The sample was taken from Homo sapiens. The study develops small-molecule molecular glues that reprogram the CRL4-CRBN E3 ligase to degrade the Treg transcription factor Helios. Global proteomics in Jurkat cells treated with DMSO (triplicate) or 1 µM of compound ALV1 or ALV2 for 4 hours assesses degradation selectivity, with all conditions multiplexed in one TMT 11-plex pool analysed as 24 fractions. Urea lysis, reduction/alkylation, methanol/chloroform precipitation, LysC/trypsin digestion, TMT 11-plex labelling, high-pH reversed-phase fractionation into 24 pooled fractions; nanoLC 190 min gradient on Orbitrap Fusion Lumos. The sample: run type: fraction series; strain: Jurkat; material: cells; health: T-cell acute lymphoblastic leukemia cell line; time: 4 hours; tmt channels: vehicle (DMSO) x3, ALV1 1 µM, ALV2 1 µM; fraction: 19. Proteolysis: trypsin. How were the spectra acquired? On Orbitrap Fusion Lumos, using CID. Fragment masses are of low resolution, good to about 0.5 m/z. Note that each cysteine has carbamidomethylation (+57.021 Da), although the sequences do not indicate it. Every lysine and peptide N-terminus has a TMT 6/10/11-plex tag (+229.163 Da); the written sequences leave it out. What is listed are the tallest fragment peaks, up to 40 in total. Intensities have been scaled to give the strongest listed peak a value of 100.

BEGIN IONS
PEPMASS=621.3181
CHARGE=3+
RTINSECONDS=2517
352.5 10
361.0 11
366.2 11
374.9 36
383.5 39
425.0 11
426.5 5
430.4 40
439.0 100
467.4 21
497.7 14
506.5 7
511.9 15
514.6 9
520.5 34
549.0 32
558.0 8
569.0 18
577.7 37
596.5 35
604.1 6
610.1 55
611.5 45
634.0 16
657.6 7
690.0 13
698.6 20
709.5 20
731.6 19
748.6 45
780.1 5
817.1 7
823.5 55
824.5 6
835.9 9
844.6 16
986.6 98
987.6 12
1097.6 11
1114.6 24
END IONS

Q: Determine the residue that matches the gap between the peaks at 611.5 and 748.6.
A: The observed gap, 137.1, agrees with the residue mass of histidine (H), 137.1.

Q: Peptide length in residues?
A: Length: 13 residues.

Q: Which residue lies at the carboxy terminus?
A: R = arginine.

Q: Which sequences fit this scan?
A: PVANHQYNIEYER - 99%

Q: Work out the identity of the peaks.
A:
b5++ 374.9
b2 426.5
b6++ 439.0
y3 467.4
b7++ 520.5
y8++ 558.0
b8++ 577.7
y4 596.5
b4 611.5
b9++ 634.0
b10++ 698.6
y5 709.5
b5-NH3 731.6
b5 748.6
b11++ 780.1
y6 823.5
y6 iso1 824.5
b12++ 844.6
y7 986.6
y7 iso1 987.6
y8-NH3 1097.6
y8 1114.6